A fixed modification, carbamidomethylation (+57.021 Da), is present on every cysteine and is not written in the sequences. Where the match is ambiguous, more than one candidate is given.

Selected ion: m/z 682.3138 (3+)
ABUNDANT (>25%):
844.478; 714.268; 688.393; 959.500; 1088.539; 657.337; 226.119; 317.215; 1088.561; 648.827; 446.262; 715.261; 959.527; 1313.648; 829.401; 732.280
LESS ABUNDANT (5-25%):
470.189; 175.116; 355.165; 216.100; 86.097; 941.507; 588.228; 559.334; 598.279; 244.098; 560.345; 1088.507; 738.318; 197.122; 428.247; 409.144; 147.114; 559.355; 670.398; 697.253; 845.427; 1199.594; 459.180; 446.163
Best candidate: NENTEGSPQEDGVELEGLK (prob. 99%)
Modified residues: none; Monoisotopic mass: 2043.9233 Da; Mass error: -1.8 ppm; Matched intensity: 72%; Cleavages seen: 11 of 18; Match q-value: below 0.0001; Source protein: DNA topoisomerase 2-alpha (TOP2A, P11388); Protein positions: 1241-1259; Protein's organism: Homo sapiens; Neutral mass: 2043.920 Da; Stretches of unproven order: N1-T4, G6-S7, P8-Q9, G12-V13, G17-L18
Assigned peaks: 147.11 = y1, 317.22 = y3, 446.26 = y4, 559.36 = y5, 688.39 = y6, 844.48 = y8, 959.50 = y9, 1088.54 = y10, 1313.65 = y12, 657.34 = y12++, 459.18 = b4, 588.23 = b5, 732.28 = b7, 428.25 = y4-H2O, 941.51 = y9-H2O, 1199.59 = y11-NH3, 648.83 = y12-NH3++, 714.27 = b7-H2O, 715.26 = b7-NH3, 216.10 = a2, 226.12 = internal-PQ, 470.19 = internal-PQED, 86.10 = immonium L/I

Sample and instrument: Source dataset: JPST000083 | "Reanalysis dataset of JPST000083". This one is from Homo sapiens. The sample: strain: 414C2 induced pluripotent stem cell line; material: cells. Proteins were subjected to digestion with trypsin. Measured on TripleTOF 5600.